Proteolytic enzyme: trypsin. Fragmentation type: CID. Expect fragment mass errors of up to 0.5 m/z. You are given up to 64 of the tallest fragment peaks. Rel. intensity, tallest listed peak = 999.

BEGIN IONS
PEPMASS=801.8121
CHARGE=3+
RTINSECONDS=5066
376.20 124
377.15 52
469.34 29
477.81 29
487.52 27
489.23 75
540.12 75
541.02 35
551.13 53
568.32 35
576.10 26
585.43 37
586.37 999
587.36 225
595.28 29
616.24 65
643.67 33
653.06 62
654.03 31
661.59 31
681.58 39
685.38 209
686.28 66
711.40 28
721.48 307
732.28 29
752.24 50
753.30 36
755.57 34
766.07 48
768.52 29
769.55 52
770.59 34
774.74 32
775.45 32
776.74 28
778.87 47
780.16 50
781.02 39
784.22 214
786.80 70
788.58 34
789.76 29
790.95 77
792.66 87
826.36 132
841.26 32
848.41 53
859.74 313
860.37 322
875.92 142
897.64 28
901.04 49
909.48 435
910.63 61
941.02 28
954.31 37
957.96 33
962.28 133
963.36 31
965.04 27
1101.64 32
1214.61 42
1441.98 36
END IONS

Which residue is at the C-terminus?
K, that is, lysine.

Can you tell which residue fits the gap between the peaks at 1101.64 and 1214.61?
The two peaks differ by 112.97; this matches leucine or isoleucine (L/I), residue mass 113.08.

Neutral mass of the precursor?
By the relation M = (m/z − 1.00728) × 3, M is 2402.414 Da.

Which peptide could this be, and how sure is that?
[+229.1629]-VWTPLQFININYVPLK[+229.1629]
Certainty: near certain

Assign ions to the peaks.
y1 +K[+229.1629]	376.20
y2 +L	489.23
y3 +P	586.37
y4 +V	685.38
y5 +Y	848.41
y6 +N	962.28
y8^2 +NI	595.28
b3 +[+229.1629]-VWT	616.24
b5 +PL	826.36
b7 +QF	1101.64
b8 +I	1214.61
b10^2 +NI	721.48
b12^2 +NY	860.37
b13^2 +V	909.48
b14^2 +P	957.96
y3-H2O	568.32
y3+i	587.36
y4+i	686.28
y6+i	963.36

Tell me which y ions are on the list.
y1, y2, y3, y4, y5, y6 and y8.

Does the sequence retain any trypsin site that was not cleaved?
Zero.

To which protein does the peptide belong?
Peroxisomal membrane protein 2 (PXMP2, Q9NR77), residues 158 to 173.